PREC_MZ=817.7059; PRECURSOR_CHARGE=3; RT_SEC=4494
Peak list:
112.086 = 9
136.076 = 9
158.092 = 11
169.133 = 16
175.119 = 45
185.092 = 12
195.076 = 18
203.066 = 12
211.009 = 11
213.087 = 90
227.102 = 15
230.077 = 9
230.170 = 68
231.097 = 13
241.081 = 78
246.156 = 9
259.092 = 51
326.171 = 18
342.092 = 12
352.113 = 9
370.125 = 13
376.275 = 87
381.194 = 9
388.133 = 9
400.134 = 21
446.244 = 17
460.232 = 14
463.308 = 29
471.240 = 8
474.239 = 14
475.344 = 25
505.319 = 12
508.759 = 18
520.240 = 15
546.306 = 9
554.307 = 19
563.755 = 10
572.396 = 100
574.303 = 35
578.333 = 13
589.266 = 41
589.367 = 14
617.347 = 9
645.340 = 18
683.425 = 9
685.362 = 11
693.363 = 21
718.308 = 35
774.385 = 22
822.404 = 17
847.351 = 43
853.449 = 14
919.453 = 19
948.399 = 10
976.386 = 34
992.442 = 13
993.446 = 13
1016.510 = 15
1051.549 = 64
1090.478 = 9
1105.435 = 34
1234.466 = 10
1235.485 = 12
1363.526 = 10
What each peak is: y1 = 376.275; y2 = 463.308; y3 = 578.333; y4 = 693.363; y5 = 822.404; y6 = 919.453; y6++ = 460.232; y7 = 1016.510; y7++ = 508.759; b2 = 446.244; b3 = 574.303; b4 = 645.340; b5 = 774.385; b8 = 1090.478; a3 = 546.306; a4 = 617.347; whole tag = 230.170
Ranked matches: {"[+229.1629]-SEQAESDNMDVPPEDDSK[+229.1629]": "90%"}
Bond coverage: 12 of 17
Protein match: Interleukin enhancer-binding factor 3 (ILF3, Q12906)
Location: 57-74
Organism: Homo sapiens
Termini: one end was not made by the enzyme
Order not shown by the fragments: S1-E2, S6-N8, M9-V11

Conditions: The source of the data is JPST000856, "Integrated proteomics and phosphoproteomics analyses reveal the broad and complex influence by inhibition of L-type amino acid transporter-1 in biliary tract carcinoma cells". The sample was obtained from Homo sapiens. Sample details: strain: KKU-055; material: biliary tract cancer cells; extract: whole proteome. Digestion of the proteins employed trypsin. The peptides were measured on Q Exactive.